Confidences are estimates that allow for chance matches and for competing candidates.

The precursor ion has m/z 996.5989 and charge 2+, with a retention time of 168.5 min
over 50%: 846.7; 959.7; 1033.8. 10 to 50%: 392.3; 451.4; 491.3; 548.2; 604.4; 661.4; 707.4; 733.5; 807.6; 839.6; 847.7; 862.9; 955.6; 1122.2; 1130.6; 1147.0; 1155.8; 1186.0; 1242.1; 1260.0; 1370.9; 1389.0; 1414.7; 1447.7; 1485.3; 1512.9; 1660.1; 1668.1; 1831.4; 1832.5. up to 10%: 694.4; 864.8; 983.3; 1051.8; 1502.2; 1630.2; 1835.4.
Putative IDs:
  [TMTpro]-SVLELIPELNEK[TMTpro], probability 0.99
Modifications: a TMTpro tag on the N-terminus and a TMTpro tag on K12 | Molecular formula: C78[13C]14H156N16[15N]4O27 | Theoretical neutral mass: 1991.1800 Da | Error: +1.6 ppm | Protein match: Leucine-rich PPR motif-containing protein, mitochondrial (LRPPRC, P42704) | Organism: Homo sapiens | Order not fixed by the main ion series: P7-E8, L9-E11
Peak labels: [(451.4, "y1 +K[TMTpro]"), (807.6, "y4 +LNE"), (1033.8, "y6 +PE"), (1260.0, "y8 +LI"), (1389.0, "y9 +E"), (1502.2, "y10 +L"), (392.3, "b1 +[TMTpro]-S"), (491.3, "b2 +V"), (604.4, "b3 +L"), (733.5, "b4 +E"), (846.7, "b5 +L"), (959.7, "b6 +I"), (1186.0, "b8 +PE"), (1370.9, "y9-H2O"), (847.7, "b5 isotope")]

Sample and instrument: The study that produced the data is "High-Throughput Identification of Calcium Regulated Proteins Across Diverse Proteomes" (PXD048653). The sample was obtained from Homo sapiens. Proteome integral solubility alteration (PISA) thermal stability assays were used to find proteins whose thermostability changes with calcium, across human cell lysate, yeast lysate and mouse mitochondria. In these runs, HEK293T lysates treated with EGTA, calcium, magnesium or calcium plus magnesium were heated over a 42-62 °C gradient, and the soluble fractions were TMTpro-multiplexed and fractionated. HEK293T lysate mixed with EGTA, CaCl2, MgCl2 or both, heated 42-62 °C, soluble fraction collected; reduced, alkylated, SP3 cleanup, LysC/trypsin digestion, TMTpro labelling, fractionation; Orbitrap Eclipse LC-MS/MS. The peptides result from digestion with trypsin. MS/MS on Orbitrap Eclipse, fragmentation by CID. Fragment m/z values are accurate only to about 0.5.